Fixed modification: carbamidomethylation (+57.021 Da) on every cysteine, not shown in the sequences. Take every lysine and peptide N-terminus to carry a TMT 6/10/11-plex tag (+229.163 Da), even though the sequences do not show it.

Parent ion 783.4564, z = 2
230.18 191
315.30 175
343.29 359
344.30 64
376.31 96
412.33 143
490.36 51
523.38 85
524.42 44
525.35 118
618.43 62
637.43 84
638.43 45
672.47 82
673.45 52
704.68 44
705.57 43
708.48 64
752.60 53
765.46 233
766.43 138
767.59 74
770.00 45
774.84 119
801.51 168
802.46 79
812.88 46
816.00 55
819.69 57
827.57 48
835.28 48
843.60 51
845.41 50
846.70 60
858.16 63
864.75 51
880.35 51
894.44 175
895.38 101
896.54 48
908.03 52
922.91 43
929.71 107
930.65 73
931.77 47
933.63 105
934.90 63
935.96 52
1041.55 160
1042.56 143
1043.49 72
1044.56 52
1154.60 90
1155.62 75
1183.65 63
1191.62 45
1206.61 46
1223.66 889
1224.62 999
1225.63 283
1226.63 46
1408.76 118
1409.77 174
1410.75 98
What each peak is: 376.31 (y1), 523.38 (y2), 637.43 (y3), 708.48 (y4), 765.46 (y5), 894.44 (y6), 1041.55 (y7), 1154.60 (y8), 1223.66 (y9), 343.29 (b1), 412.33 (b2), 525.35 (b3), 672.47 (b4), 801.51 (b5), 929.71 (b7), 1206.61 (y9-17), 315.30 (a1), 638.43 (y3 13C), 766.43 (y5 13C), 802.46 (b5 13C), 895.38 (y6 13C), 930.65 (b7 13C), 1155.62 (y8 13C)
Peptide candidates:
1) IS[Dehydrated]LFEGANFK (fairly high, 90%)
Protein's organism: Homo sapiens | Order taken from the database: none

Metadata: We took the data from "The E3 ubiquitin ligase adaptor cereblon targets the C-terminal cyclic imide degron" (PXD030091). The study covers Homo sapiens and Bos taurus. The study maps C-terminal cyclic imide post-translational modifications in proteins and tests whether the E3 ligase adaptor cereblon recognises them as degrons. Proteomes of tissues (red blood cells, bovine lens) and human cell lines were profiled by TMT-labelled quantitative proteomics to see how cereblon regulates these modifications globally. Recorded for this sample: material: eye lens; extract: tryptic peptides, high-pH reversed-phase fraction; fraction: 4. The proteins underwent trypsin digestion. Fragment spectra were generated by CID and measured on Orbitrap Fusion Lumos. The fragment scans are low resolution (about ±0.5 m/z).